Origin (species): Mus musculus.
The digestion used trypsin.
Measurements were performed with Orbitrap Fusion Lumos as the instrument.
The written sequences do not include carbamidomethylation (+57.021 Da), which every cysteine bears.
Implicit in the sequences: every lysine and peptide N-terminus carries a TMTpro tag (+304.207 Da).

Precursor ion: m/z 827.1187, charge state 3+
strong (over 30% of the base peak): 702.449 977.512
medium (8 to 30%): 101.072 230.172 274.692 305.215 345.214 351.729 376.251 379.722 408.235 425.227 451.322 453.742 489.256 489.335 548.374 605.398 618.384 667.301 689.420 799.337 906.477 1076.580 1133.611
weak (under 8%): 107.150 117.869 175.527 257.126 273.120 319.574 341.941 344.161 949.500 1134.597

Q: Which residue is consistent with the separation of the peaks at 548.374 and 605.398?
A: They sit 57.024 apart, and that matches glycine (G) (residue mass 57.021).

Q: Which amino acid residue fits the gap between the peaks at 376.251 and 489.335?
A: The interval measures 113.084 and matches leucine or isoleucine (L/I), residue mass 113.084.

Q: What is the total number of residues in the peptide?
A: Residue count: 19.

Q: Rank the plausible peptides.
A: ALEACGAVGLGSQQMPGPK, 99%

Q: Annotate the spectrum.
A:
imm Q 101.072
internal QQ 257.126
internal GSQ 273.120
y2++ 274.692
tag ion 305.215
internal SQQ 344.161
y4++ 351.729
b1 376.251
y1 451.322
b2 489.335
y2 548.374
y3 605.398
b3 618.384
b4 689.420
y4 702.449
b6 906.477
b7 977.512
b8 1076.580
b9 1133.611

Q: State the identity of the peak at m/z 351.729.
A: The peak at m/z 351.729 is the ion y4++, which here means the last 4 residues (PGPK), charge 2+.

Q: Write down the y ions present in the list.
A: y1, y2, y3 and y4.